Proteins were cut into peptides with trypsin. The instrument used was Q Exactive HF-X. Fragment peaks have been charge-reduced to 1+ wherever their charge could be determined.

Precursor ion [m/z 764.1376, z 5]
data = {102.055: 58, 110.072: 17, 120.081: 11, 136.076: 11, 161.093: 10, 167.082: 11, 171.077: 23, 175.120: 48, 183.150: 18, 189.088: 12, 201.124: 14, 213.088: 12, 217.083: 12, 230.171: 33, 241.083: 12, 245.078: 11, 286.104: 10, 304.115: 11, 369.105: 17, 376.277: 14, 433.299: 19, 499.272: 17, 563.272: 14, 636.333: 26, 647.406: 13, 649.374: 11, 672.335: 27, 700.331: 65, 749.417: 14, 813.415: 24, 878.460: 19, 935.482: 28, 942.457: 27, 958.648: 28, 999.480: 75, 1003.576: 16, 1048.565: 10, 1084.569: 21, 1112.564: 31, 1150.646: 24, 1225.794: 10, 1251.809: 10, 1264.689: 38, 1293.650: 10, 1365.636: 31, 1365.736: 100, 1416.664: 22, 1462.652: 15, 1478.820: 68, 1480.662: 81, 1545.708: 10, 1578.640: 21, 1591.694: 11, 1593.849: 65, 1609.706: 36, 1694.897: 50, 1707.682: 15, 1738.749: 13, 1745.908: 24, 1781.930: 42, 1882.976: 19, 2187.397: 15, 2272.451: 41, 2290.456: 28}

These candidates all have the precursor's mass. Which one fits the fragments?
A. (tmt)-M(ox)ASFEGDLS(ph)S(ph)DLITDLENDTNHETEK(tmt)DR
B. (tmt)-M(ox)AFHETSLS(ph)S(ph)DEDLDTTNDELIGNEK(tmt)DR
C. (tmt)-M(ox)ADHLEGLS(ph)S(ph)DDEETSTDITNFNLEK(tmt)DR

It's C: (tmt)-M(ox)ADHLEGLS(ph)S(ph)DDEETSTDITNFNLEK(tmt)DR. Matched b and y ion counts: 2 for A, 2 for B and 17 for C.

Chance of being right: 0.98
Peak annotations:
  175.120 y1
  647.406 y3
  1003.576 y6
  1150.646 y7
  1264.689 y8
  1365.736 y9
  1478.820 y10
  1593.849 y11
  1694.897 y12
  1781.930 y13
  1882.976 y14
  563.272 b3
  700.331 b4
  813.415 b5
  942.457 b6
  999.480 b7
  1112.564 b8
  499.272 b3-CH4SO
  636.333 b4-CH4SO
  749.417 b5-CH4SO
  878.460 b6-CH4SO
  935.482 b7-CH4SO
  1048.565 b8-CH4SO
  1578.640 b12-H3PO4
  1707.682 b13-H3PO4
  672.335 a4
  1084.569 a8
  161.093 TS-CO internal
  171.077 TS-H2O internal
  189.088 TS internal
  217.083 TD internal
  245.078 DE internal
  286.104 STD-H2O internal
  304.115 STD internal
  102.055 immonium E
  110.072 immonium H
  120.081 immonium F
  230.171 cleaved tag